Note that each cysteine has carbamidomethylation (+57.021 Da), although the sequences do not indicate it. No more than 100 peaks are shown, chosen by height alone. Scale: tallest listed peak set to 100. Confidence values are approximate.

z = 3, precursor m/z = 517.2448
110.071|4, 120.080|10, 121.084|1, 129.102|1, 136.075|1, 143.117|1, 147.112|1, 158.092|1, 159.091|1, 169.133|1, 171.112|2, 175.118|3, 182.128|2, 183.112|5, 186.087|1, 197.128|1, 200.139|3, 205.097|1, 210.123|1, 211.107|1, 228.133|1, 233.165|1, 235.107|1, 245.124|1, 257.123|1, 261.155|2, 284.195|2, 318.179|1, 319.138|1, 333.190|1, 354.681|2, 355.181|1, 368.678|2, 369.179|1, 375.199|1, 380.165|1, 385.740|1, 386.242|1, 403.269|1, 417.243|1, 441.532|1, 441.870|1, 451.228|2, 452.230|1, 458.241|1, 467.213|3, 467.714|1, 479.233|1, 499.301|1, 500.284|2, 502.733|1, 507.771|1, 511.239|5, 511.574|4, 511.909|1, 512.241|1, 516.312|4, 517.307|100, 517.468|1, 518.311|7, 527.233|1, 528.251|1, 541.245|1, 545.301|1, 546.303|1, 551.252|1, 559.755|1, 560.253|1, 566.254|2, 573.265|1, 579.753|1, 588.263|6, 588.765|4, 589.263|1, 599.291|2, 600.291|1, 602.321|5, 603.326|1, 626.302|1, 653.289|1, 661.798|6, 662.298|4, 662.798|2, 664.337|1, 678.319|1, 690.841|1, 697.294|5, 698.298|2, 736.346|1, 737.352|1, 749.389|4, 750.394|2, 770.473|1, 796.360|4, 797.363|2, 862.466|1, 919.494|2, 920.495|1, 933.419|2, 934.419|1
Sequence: QVFGNAHVMN[+0.9840]FER
Confidence in the match: 0.99
Other possibilities: nothing close
Modified residues: deamidation on N10
Elemental formula: C68H100N20O20S
Theoretical neutral mass: 1548.7143 Da
Mass error: -1.1 ppm
Matched intensity: 37%
Measured neutral mass: 1548.713 Da
Explained peaks: immonium H at 110.071, immonium F at 120.080, immonium F M+1 at 121.084, y1-17 at 158.092, y1 at 175.118, NA internal at 186.087, a2 at 200.139, FG internal at 205.097, b2-18 at 210.123, b2-17 at 211.107, b2 at 228.133, FGN internal at 319.138, b7-18^2 at 368.678, b7-18^2 M+1 at 369.179, b3 at 375.199, GNAH internal at 380.165, y11^3 at 441.532, y11^3 M+1 at 441.870, y3 at 451.228, y3 M+1 at 452.230, y7^2 at 467.213, y7^2 M+1 at 467.714, y8^2 at 502.733, precursor-18^3 at 511.239, precursor-18^3 M+1 at 511.574, precursor-18^3 M+2 at 511.909, precursor-18^3 M+3 at 512.241, b5-18 at 528.251, b10-18^2 at 541.245, y9^2 at 559.755, y9^2 M+1 at 560.253, y4 at 566.254, y10-17^2 at 579.753, y10^2 at 588.263, y10^2 M+1 at 588.765, y10^2 M+2 at 589.263, b6-18 at 599.291, b6-18 M+1 at 600.291, y11-17^2 at 653.289, y11^2 at 661.798, y11^2 M+1 at 662.298, y11^2 M+2 at 662.798, y5 at 697.294, y5 M+1 at 698.298, b7-18 at 736.346, b7-18 M+1 at 737.352, y6 at 796.360, y6 M+1 at 797.363, y7 at 933.419, y7 M+1 at 934.419

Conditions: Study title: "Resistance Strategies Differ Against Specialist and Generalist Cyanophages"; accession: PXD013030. Sample conditions: organism: Synechococcus; treatment: cyanophage infection. Cleavage enzyme: trypsin. Data were collected with HCD fragmentation on Q Exactive.